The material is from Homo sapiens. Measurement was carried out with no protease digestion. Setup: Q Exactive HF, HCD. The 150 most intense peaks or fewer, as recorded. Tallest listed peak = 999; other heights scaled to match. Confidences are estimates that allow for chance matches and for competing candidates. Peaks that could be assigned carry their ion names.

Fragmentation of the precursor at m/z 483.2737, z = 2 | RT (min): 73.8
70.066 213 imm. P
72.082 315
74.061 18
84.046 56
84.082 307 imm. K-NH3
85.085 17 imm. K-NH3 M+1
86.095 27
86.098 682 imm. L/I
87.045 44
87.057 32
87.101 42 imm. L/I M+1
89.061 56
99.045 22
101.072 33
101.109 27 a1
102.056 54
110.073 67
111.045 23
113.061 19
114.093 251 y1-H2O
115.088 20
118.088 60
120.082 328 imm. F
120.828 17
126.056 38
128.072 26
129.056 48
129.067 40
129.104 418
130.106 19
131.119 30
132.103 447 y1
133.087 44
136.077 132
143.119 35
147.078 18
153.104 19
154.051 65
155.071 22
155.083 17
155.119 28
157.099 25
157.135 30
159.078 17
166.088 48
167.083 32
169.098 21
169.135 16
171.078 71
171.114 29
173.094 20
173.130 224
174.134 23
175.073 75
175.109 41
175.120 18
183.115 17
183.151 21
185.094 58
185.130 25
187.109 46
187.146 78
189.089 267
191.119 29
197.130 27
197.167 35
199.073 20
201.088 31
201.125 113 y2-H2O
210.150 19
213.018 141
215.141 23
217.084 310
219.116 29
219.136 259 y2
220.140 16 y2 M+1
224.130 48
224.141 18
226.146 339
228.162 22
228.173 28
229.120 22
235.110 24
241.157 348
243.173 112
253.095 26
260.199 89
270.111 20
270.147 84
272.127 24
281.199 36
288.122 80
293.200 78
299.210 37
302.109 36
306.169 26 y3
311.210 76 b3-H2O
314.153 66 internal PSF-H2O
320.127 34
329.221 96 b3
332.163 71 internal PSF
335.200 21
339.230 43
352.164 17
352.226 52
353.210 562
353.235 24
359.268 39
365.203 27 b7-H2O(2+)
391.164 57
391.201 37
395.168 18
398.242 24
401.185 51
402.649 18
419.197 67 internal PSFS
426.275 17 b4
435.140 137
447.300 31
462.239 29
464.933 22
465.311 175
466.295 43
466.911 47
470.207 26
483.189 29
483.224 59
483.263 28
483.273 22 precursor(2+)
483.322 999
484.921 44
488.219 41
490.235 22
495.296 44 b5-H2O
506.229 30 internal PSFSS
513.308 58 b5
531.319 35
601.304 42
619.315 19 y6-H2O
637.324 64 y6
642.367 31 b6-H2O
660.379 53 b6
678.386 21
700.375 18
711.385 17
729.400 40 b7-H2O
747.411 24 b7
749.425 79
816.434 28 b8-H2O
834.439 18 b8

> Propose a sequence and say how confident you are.
KSIPSFSSL
Estimated confidence: 0.99

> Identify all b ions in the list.
b3, b4, b5, b6, b7 and b8.